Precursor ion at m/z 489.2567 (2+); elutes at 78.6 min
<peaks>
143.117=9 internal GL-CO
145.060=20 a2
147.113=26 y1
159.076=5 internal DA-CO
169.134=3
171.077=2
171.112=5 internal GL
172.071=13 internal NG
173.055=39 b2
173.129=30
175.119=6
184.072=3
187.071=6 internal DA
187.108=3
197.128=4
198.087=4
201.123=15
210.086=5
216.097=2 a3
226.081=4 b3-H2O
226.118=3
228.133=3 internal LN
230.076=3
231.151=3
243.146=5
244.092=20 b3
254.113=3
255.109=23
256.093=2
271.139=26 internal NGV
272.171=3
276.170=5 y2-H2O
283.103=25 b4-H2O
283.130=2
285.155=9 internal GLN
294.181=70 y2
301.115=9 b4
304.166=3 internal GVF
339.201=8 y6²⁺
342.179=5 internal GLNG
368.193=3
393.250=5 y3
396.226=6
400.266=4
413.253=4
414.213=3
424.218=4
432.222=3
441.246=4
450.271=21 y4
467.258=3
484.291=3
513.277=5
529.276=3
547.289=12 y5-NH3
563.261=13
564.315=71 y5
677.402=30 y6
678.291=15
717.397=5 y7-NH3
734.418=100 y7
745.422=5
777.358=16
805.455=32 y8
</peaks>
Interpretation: GDAGLNGVFK - very high, 99%
Formula: C43H68N12O14
Monoisotopic mass: 976.4978 Da
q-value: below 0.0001
Source protein: DNA-directed RNA polymerase subunit beta (rpoB, Q6MJ09)
Neutral mass: 976.499 Da
Residues whose order the peaks leave open: G1-D2

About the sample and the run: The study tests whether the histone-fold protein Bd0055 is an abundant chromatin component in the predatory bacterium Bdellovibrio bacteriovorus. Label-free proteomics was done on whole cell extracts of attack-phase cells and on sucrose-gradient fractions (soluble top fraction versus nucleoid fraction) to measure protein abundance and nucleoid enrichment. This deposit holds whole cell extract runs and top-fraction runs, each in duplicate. Experimental condition: organism: Bdellovibrio bacteriovorus; material: cells; extract: whole cell extract; method: Q Exactive, HCD, 120 min gradient. Proteolytic enzyme: trypsin. MS2 fragmentation method: HCD.